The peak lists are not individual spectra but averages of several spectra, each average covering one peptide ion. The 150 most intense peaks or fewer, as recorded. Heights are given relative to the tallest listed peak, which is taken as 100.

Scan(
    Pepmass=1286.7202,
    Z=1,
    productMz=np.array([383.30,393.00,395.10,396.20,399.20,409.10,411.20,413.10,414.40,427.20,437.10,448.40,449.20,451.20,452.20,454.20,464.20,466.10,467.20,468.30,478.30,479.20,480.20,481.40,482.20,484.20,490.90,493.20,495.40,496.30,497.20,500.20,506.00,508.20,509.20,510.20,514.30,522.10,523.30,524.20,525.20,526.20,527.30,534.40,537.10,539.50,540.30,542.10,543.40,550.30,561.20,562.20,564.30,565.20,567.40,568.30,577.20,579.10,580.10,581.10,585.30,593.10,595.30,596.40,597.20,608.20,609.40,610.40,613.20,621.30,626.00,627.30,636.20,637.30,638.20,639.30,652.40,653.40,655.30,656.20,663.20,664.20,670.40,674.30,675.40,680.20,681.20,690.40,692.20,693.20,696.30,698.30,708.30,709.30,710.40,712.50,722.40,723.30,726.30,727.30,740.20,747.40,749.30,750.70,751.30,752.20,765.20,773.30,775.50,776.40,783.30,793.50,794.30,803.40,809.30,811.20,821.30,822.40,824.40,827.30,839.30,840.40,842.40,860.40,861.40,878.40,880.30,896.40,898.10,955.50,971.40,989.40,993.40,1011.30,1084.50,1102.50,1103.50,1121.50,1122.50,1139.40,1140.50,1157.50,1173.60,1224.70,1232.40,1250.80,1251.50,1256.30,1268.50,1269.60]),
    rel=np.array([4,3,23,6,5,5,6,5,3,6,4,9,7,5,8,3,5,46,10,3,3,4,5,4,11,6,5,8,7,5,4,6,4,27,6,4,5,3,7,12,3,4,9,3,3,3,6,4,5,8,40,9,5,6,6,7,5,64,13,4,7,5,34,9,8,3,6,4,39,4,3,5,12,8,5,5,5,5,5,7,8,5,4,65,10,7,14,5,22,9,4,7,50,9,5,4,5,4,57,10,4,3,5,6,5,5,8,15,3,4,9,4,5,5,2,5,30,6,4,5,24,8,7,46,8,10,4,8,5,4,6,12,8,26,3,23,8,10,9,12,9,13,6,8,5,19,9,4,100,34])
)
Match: IALESVLLGDKE, 0.99
Elemental formula: C57H99N13O20; Intensity explained: 41%; Bonds covered: 7 of 11; Source protein: Purine nucleoside phosphorylase DeoD-type (deoD, P0ABP8); Location: 228-239; Organism: Escherichia coli
Explained peaks:
m/z 561.20: y5+
m/z 674.30: y6+
m/z 773.30: y7+
m/z 860.40: y8+
m/z 989.40: y9+
m/z 1102.50: y10+
m/z 613.20: b6+
m/z 726.30: b7+
m/z 839.30: b8+
m/z 595.30: b6-H2O+
m/z 708.30: b7-H2O+
m/z 821.30: b8-H2O+
m/z 878.40: b9-H2O+
m/z 993.40: b10-H2O+
m/z 1121.50: b11-H2O+
m/z 1268.50: p-H2O+
m/z 562.20: y5+ isotope
m/z 596.40: b6-H2O+ isotope
m/z 675.40: y6+ isotope
m/z 709.30: b7-H2O+ isotope
m/z 727.30: b7+ isotope
m/z 822.40: b8-H2O+ isotope
m/z 840.40: b8+ isotope
m/z 861.40: y8+ isotope
m/z 1103.50: y10+ isotope
m/z 1122.50: b11-H2O+ isotope

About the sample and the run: organism=Escherichia coli. Fragmentation by CID. Expect fragment mass errors of up to 0.5 m/z.